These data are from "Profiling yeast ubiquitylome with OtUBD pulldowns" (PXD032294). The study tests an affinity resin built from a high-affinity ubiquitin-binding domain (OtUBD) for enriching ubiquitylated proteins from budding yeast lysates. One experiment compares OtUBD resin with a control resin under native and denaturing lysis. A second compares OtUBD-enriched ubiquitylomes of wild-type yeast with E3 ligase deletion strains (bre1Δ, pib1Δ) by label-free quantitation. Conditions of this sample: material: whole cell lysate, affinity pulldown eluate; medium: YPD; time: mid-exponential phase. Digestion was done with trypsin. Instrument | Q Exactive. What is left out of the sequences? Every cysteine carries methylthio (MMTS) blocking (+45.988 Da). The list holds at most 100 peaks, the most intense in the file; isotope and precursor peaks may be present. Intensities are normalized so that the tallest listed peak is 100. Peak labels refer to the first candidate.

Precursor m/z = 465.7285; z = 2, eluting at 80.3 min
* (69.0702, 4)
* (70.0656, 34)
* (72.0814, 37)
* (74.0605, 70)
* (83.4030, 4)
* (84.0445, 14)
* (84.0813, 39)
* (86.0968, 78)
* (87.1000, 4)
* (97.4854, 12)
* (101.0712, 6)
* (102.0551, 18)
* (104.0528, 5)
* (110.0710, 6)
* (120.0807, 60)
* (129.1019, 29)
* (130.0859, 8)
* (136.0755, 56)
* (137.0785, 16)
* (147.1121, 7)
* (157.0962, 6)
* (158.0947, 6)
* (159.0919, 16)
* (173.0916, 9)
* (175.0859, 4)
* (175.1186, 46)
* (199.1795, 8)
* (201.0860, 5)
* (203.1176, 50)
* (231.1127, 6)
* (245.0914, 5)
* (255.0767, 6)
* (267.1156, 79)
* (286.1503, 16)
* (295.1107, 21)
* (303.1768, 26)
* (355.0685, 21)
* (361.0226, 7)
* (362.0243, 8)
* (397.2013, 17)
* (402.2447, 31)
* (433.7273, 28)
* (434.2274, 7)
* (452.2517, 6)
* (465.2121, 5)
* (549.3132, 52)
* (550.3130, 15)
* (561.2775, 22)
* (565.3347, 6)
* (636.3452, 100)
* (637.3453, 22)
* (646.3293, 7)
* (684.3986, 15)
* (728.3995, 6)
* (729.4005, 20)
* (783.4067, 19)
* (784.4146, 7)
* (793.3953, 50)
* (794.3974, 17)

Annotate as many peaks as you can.
175.12 y1+ +R, 303.18 y2+ +Q, 402.24 y3+ +V, 549.31 y4+ +F, 636.35 y5+ +S, 783.41 y6+ +F, 295.11 b2+ +M[+15.9949]F, 158.09 y1-NH3+, 286.15 y2-NH3+, 231.11 b2-CH4SO+, 465.21 b4-CH4SO+, 267.12 a2+, 433.73 parent-CH4SO++, 72.08 immonium V, 84.04 immonium Q-NH3, 101.07 immonium Q, 104.05 immonium M, 120.08 immonium F, 434.23 parent-CH4SO++ iso1, 550.31 y4+ iso1, 637.35 y5+ iso1, 784.41 y6+ iso1

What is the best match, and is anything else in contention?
{"M[+15.9949]FSFVQR": "99%"}

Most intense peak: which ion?
The peak at m/z 636.3452 belongs to y5+, i.e. the last 5 residues (SFVQR), charge 1+.

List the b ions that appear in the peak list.
b2.

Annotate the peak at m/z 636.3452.
m/z 636.3452 corresponds to y5+, i.e. the last 5 residues (SFVQR), charge 1+.